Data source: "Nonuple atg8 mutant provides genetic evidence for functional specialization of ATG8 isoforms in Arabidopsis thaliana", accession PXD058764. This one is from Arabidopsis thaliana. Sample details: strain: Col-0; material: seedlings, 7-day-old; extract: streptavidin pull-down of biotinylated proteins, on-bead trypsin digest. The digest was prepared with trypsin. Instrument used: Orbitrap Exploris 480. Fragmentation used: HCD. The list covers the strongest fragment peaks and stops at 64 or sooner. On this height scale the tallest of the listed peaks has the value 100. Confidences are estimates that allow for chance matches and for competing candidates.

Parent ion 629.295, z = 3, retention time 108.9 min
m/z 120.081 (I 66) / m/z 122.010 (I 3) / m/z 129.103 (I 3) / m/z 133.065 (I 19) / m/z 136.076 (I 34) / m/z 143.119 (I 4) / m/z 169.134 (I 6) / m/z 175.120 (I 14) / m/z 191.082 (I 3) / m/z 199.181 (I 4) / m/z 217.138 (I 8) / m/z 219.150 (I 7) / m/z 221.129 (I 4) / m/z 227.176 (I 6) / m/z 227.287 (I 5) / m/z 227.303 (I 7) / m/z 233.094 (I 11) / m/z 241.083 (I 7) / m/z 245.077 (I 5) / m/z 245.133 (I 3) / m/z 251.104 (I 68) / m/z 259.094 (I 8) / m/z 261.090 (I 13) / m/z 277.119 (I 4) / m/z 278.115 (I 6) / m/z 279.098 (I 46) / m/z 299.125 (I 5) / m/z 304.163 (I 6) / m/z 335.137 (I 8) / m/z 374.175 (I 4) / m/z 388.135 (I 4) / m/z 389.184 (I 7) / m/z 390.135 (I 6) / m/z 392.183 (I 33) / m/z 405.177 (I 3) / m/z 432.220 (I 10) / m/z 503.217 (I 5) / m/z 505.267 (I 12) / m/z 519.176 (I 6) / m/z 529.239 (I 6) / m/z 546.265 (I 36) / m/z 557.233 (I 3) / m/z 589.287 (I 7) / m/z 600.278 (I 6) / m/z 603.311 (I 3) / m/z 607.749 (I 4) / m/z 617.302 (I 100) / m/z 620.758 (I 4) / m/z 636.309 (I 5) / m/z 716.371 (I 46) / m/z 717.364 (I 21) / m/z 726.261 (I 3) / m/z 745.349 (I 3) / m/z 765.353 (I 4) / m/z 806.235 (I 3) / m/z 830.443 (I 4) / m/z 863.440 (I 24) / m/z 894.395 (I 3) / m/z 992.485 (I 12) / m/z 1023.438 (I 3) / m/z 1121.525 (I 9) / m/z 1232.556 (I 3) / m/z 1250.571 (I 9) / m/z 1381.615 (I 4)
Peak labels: 617.30 (y5+), 251.10 (a2+), 120.08 (imm F), 716.37 (y6+), 279.10 (b2+), 546.27 (y4+), 136.08 (imm Y), 392.18 (b3+), 863.44 (y7+), 175.12 (y1+), 261.09 (b2-H2O+), 992.49 (y8+), 505.27 (b4+), 432.22 (y3+), 1121.53 (y9+), 1250.57 (y10+), 259.09 (internal EE), 217.14 (internal LM-CO), 241.08 (internal EE-H2O), 600.28 (y5-NH3+), 304.16 (y2+), 390.14 (internal MEE), 529.24 (y4-NH3+), 519.18 (internal MEEE), 227.18 (internal LL), 503.22 (internal LMEE), 636.31 (b5+), 199.18 (internal LL-CO), 765.35 (b6+), 388.14 (internal EEE), 374.18 (b3-H2O+), 1381.62 (y11+), 277.12 (internal EF), 245.13 (internal LM), 1232.56 (y10-H2O+), 1023.44 (b8+), 894.40 (b7+)
Best candidate: DYLLMEEEFVANQER [0.99]
Elemental formula: C82H124N20O29S
Calculated mass: 1884.8564 Da
Intensity explained: 80%
Bonds covered: 13 of 14
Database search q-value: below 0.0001
Precursor neutral mass: 1884.863 Da
Residues whose order the peaks leave open: D1-Y2